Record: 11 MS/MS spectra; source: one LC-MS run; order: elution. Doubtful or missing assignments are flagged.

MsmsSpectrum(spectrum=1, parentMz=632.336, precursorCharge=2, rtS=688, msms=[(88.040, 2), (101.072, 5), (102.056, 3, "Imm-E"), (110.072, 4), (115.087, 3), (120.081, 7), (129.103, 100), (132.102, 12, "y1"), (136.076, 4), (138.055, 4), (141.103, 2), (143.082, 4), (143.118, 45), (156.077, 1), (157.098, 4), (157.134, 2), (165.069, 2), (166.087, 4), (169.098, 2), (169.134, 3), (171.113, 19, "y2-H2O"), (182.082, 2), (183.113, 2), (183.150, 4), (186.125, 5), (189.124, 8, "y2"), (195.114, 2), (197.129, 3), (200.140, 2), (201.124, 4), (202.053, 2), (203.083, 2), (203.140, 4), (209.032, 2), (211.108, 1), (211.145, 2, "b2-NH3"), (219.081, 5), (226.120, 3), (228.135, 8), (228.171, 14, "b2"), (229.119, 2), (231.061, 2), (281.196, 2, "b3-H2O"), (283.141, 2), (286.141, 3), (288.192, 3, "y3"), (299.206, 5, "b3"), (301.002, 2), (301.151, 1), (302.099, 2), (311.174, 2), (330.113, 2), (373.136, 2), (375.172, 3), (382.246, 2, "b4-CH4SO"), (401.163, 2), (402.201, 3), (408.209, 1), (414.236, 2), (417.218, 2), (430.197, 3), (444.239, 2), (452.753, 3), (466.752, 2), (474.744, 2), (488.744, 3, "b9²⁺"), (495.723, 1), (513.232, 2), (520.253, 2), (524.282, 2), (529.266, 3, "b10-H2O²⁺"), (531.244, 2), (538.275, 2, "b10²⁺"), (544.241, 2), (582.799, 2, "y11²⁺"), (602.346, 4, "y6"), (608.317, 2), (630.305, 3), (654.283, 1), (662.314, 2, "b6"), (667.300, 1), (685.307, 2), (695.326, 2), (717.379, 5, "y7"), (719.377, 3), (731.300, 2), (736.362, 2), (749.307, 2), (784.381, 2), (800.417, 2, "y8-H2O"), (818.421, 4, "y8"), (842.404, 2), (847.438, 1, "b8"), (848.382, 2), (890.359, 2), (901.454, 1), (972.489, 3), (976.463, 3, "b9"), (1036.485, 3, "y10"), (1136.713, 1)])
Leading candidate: VKAM(ox)TN(deam)GKEVGL
Estimated confidence: almost certain
Monoisotopic mass: 1262.6540 Da; Source protein: Putative Nitrite oxidoreductase, membrane subunit (NITMOv2_3624, A0A0K2GGE5)

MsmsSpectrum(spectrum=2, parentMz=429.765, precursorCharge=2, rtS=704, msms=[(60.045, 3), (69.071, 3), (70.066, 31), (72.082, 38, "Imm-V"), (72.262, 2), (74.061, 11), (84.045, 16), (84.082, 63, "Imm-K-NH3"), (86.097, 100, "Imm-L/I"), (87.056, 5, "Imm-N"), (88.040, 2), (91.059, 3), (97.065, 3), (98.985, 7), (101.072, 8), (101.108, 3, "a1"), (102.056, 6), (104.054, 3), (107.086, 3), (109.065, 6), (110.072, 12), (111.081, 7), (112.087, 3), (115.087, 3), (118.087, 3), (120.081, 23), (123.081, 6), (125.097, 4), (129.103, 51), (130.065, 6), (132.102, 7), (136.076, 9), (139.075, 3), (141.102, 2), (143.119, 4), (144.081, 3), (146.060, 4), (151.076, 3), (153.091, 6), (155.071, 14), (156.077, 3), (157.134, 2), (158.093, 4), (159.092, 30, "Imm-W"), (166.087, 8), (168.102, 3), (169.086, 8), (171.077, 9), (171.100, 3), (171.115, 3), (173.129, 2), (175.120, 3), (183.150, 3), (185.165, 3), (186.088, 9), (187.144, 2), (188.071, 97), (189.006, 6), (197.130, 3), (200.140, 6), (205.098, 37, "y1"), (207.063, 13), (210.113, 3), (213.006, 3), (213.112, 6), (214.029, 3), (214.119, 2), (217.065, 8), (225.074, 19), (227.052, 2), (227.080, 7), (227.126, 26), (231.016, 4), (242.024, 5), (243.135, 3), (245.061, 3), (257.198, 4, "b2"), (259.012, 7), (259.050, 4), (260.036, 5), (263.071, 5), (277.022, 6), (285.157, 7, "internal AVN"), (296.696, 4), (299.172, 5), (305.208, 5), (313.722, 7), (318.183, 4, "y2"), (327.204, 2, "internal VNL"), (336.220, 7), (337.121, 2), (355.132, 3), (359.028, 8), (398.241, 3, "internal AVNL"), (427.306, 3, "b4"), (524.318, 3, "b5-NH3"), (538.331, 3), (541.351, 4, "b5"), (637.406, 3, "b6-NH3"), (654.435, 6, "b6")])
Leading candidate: KKAVNLW
Estimated confidence: less likely

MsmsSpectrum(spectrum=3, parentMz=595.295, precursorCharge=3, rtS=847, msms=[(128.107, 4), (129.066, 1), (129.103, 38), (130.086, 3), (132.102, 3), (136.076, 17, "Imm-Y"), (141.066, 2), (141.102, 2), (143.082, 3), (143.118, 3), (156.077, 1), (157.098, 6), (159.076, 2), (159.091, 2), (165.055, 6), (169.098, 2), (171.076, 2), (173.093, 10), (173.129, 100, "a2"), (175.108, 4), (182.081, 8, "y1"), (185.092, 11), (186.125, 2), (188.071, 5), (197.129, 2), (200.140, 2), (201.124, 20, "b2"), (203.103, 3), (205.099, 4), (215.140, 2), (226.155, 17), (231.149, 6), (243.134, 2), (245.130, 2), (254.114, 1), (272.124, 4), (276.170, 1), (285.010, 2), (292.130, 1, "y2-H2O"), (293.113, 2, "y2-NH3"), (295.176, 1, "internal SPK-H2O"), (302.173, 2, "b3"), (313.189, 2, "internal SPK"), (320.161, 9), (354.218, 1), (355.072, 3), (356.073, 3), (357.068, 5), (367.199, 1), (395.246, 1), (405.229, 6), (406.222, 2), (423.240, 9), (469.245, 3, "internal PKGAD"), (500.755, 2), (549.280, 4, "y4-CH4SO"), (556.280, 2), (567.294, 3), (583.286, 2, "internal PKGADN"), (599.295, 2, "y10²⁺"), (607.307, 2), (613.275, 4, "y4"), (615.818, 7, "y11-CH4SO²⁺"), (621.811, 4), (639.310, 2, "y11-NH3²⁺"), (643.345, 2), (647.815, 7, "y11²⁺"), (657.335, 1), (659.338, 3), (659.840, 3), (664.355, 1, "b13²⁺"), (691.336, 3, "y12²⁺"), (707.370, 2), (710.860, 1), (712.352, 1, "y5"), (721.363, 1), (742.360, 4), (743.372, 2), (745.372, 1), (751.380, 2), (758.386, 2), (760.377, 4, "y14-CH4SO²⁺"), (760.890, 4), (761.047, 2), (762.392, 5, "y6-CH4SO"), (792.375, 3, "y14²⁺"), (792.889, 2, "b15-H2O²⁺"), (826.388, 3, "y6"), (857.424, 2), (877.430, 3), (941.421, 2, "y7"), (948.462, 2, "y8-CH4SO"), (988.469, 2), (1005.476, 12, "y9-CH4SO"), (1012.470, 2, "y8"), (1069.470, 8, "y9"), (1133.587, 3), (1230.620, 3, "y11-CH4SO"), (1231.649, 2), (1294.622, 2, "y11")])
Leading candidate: SLTTSPKGADNVRM(ox)QY
Estimated confidence: almost certain
Monoisotopic mass: 1782.8570 Da; Source protein: Uncharacterized protein (NITMOv2_4475, A0A0K2GIZ3); Peptide ends: one end was not made by the enzyme

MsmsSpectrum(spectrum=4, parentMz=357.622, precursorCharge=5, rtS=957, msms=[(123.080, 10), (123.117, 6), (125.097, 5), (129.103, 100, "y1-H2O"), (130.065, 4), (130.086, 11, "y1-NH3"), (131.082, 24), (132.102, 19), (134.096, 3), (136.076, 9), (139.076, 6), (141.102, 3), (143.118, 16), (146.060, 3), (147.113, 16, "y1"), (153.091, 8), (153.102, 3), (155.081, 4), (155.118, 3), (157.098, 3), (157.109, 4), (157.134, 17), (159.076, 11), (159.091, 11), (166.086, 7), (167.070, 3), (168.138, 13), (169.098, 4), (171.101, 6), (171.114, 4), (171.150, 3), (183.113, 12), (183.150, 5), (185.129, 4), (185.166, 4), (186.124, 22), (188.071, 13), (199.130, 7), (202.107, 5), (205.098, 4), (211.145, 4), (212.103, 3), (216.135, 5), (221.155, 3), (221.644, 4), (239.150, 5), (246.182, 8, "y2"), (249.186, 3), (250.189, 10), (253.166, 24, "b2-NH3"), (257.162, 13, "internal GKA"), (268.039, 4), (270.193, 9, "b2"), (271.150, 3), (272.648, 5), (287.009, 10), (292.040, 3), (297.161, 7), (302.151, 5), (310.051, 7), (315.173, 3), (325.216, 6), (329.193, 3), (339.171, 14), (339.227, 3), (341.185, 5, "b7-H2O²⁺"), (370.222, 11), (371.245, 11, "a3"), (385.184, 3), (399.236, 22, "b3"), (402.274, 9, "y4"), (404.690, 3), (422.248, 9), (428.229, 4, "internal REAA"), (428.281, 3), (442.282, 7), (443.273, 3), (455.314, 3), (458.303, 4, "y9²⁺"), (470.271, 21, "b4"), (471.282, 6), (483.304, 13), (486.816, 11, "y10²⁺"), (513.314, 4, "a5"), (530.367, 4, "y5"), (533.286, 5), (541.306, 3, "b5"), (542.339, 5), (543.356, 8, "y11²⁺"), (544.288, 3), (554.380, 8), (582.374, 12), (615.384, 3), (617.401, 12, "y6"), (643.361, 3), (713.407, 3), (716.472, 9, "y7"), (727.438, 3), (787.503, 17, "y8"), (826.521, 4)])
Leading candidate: LREAASAIGKAVSKGVVK
Estimated confidence: almost certain
Monoisotopic mass: 1783.0680 Da; Source protein: Small ribosomal subunit protein bS20 (rpsT, A0A0K2GK23); Peptide ends: one end was not made by the enzyme

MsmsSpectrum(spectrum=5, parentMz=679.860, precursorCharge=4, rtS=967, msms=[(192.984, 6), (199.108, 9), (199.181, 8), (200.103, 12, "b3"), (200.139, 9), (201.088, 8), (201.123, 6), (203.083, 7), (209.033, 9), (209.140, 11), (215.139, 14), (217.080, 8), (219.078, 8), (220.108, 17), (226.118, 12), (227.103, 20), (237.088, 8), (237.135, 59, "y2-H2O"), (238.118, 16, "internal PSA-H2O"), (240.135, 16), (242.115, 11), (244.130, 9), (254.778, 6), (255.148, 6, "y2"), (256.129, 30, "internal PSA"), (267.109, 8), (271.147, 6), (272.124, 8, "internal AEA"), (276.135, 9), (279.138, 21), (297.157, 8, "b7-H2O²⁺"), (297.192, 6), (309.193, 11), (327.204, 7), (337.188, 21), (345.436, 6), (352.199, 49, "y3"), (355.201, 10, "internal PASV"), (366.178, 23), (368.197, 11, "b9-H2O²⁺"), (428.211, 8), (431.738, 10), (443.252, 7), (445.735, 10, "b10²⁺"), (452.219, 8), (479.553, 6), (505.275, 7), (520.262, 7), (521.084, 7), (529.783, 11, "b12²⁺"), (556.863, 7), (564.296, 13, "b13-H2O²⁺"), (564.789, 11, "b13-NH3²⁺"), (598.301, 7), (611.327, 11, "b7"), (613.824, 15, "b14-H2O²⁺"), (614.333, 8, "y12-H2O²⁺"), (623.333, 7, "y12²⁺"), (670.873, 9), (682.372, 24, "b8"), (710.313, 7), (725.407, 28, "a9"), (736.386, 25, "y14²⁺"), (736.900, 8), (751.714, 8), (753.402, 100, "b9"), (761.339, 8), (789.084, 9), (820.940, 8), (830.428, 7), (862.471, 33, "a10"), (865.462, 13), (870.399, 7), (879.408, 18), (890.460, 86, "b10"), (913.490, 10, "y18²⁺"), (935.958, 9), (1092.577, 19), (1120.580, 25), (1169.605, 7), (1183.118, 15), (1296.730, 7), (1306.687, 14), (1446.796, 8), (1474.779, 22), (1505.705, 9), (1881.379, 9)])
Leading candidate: AGARPSAAAHPASVPELRPAEAGAQPVH isolated at M+1
Estimated confidence: highly likely
Monoisotopic mass: 2714.4001 Da; Source protein: Cation efflux system protein CzcA (czcA, A0A0K2GDU9)

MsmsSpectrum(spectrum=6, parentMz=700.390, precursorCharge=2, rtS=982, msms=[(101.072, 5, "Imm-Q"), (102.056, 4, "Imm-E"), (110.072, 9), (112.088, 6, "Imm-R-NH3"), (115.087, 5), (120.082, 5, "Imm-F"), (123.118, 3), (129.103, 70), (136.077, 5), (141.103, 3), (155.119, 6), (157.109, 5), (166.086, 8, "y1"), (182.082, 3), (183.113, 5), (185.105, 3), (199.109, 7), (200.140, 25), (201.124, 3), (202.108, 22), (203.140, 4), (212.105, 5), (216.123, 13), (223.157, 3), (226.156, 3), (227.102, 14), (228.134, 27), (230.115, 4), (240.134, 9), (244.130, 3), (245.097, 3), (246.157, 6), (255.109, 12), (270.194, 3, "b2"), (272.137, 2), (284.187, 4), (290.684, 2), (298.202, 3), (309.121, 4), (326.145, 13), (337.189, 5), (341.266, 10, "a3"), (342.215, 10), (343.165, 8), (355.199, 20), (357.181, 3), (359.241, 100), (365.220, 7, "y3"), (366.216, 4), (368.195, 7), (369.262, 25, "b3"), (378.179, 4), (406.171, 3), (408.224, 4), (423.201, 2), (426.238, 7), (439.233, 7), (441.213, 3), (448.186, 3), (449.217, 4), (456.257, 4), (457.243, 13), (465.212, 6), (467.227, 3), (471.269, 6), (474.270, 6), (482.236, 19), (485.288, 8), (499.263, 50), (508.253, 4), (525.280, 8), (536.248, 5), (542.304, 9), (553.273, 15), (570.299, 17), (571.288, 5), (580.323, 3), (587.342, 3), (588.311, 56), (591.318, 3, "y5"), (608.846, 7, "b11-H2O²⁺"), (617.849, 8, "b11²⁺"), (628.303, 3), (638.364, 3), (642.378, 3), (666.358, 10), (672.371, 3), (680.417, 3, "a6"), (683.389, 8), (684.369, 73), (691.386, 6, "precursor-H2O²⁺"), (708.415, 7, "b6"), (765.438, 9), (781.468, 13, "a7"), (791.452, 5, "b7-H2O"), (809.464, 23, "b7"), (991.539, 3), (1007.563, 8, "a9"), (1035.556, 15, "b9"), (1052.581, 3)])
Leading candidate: RLVPNQTPEKAF
Estimated confidence: more likely than not

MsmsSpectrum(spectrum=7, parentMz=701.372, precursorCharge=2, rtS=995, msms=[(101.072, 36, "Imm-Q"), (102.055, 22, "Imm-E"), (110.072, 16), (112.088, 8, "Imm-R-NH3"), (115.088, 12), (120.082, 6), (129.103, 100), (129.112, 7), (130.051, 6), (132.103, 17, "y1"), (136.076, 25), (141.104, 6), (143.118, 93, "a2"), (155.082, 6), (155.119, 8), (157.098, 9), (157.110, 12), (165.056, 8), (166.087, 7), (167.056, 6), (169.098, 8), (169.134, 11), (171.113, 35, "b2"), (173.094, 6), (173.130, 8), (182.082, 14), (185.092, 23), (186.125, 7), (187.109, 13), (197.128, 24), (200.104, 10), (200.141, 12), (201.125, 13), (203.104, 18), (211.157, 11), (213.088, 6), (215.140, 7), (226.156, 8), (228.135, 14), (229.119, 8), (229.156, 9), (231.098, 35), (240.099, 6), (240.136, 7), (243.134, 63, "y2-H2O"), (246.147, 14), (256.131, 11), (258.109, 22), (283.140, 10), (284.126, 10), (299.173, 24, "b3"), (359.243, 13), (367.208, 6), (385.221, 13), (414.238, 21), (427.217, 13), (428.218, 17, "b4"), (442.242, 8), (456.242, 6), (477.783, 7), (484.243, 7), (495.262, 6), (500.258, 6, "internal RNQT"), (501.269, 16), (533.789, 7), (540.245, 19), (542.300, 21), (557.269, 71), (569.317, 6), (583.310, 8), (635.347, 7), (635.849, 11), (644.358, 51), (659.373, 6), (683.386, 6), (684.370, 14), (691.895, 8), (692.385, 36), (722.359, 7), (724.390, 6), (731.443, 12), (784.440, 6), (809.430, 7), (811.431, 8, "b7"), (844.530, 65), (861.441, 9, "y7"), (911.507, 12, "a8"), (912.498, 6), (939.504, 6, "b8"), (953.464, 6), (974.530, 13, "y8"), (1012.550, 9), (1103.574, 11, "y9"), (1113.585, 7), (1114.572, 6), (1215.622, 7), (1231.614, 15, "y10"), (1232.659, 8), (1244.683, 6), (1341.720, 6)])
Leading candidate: AVQEIRNQTTEL
Estimated confidence: almost certain
Monoisotopic mass: 1400.7260 Da; Source protein: ATP synthase subunit b (atpF, A0A0K2GI75); Peptide ends: one end was not made by the enzyme

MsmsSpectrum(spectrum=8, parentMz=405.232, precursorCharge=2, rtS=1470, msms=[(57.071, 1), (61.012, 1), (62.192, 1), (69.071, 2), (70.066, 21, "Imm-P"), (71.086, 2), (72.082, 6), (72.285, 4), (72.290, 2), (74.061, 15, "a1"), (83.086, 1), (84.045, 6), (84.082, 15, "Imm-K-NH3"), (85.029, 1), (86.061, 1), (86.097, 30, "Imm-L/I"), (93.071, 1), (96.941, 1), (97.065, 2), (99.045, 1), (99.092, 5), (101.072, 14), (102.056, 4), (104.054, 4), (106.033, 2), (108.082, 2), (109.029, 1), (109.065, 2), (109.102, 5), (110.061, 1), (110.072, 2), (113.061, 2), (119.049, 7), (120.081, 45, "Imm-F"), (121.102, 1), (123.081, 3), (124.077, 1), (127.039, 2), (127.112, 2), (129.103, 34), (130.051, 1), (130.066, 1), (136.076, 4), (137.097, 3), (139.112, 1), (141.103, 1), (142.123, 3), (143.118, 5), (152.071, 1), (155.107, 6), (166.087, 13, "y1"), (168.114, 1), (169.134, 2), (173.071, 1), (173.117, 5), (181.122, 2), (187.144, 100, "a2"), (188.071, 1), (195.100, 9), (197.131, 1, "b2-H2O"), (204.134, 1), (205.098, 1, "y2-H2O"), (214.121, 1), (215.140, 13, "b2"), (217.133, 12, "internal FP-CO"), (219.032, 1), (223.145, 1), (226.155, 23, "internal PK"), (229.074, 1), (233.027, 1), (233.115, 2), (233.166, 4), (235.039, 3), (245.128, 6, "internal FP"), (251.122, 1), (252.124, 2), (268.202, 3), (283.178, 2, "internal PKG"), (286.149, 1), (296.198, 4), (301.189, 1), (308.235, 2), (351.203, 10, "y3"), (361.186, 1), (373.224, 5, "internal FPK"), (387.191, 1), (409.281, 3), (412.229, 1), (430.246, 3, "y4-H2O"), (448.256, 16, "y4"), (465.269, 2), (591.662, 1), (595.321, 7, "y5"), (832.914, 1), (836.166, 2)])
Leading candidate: TLFPKGF
Estimated confidence: more likely than not

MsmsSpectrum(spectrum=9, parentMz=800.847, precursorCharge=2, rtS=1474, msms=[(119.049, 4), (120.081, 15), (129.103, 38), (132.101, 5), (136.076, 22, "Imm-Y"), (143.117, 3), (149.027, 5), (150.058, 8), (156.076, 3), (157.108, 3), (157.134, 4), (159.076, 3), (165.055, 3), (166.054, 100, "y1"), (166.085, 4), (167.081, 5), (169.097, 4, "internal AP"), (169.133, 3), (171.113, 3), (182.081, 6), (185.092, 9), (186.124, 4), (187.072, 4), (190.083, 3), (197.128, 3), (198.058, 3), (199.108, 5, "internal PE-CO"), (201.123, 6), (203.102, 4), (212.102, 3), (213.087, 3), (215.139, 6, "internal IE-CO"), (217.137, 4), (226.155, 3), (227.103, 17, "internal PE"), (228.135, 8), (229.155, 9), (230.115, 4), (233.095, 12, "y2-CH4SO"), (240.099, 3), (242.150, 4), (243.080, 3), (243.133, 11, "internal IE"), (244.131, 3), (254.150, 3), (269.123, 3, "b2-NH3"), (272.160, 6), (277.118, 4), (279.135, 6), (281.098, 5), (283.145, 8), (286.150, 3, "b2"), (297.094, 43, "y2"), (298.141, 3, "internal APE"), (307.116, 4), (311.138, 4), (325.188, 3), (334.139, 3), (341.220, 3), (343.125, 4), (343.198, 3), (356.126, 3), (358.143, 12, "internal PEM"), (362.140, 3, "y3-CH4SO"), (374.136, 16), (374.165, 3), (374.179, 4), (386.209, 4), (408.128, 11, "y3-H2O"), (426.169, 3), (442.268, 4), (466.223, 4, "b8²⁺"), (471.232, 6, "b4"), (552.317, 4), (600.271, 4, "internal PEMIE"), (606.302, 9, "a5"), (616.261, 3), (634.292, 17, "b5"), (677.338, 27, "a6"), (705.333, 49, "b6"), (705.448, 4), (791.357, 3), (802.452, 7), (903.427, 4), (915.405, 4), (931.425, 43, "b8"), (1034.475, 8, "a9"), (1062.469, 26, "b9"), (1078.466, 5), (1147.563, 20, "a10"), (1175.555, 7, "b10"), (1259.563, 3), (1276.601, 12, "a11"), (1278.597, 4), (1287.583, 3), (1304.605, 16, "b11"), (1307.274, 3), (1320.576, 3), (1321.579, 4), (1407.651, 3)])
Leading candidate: REQGYAPEMIEMM(ox)
Estimated confidence: more likely than not
Other candidates: REQGYAPEMIEM(ox)M, less likely

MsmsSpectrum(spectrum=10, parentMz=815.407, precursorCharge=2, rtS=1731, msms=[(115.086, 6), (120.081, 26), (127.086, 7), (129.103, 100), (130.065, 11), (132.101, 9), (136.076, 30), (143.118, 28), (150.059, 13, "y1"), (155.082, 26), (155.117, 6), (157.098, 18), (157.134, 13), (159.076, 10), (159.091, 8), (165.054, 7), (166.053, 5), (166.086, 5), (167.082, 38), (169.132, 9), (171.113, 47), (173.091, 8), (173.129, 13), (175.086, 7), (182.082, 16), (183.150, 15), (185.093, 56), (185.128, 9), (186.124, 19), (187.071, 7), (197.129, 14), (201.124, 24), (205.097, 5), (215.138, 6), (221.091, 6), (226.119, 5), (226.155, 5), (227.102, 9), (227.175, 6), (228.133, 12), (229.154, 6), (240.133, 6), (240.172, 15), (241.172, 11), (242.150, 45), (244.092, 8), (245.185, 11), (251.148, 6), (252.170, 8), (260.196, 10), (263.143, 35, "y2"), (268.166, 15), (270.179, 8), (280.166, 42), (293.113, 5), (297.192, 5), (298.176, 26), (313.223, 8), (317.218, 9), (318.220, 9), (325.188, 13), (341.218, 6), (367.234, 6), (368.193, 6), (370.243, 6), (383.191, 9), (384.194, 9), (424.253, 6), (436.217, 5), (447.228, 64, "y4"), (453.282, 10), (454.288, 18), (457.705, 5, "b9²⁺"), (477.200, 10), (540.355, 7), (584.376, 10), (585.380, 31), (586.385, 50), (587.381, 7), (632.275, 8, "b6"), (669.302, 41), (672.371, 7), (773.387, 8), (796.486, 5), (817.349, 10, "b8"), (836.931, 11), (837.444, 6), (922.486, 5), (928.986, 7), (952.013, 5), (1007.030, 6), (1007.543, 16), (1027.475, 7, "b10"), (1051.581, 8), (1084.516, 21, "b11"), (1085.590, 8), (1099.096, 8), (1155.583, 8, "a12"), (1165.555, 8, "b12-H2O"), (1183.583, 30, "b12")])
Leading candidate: KAMEGDQGPLGVPSIM
Estimated confidence: highly likely
Monoisotopic mass: 1628.7902 Da; Source protein: Elongation factor Tu (tufB, A0A0K2G9S8); Peptide ends: one end was not made by the enzyme

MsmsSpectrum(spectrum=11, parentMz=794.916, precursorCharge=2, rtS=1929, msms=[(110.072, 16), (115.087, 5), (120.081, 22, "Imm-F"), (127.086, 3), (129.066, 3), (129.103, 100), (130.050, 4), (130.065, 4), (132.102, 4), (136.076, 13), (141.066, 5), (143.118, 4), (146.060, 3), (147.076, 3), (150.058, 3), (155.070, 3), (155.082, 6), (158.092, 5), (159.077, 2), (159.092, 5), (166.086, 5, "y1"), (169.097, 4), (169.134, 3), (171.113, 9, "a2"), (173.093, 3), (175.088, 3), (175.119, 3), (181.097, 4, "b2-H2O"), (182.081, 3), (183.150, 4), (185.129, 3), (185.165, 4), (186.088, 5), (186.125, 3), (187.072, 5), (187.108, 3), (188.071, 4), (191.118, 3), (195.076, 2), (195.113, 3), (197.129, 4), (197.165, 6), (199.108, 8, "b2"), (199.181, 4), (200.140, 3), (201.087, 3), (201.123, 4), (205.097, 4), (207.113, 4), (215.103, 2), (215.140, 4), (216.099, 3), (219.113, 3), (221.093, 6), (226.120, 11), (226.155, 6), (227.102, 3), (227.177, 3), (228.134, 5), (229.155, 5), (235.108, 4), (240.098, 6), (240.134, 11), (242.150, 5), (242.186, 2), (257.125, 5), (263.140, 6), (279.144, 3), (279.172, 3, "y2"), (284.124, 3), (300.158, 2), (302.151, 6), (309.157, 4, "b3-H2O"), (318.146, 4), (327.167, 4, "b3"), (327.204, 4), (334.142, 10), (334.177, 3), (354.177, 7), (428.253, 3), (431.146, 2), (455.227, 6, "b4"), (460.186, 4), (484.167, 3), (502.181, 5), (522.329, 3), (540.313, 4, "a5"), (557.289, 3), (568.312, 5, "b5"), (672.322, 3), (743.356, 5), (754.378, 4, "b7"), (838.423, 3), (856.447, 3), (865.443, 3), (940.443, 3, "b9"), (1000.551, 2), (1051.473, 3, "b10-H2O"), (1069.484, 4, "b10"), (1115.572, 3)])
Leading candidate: TPQQLADEGEKIIF
Estimated confidence: almost certain
Monoisotopic mass: 1587.8144 Da; Source protein: Putative dihem cytochrome c (NITMOv2_3642, A0A0K2GGR8); Peptide ends: one end was not made by the enzyme

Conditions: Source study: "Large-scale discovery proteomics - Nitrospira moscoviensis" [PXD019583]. The origin of the sample is Nitrospira moscoviensis. The sample: strain: M-1; genome: NZ_CP011801.1; material: cells; medium: NOB mineral salts medium with nitrite; setting: membrane bioreactor, steady state; extract: membrane protein fraction (DDM solubilised). The protease used was chymotrypsin. Instrument | Q Exactive.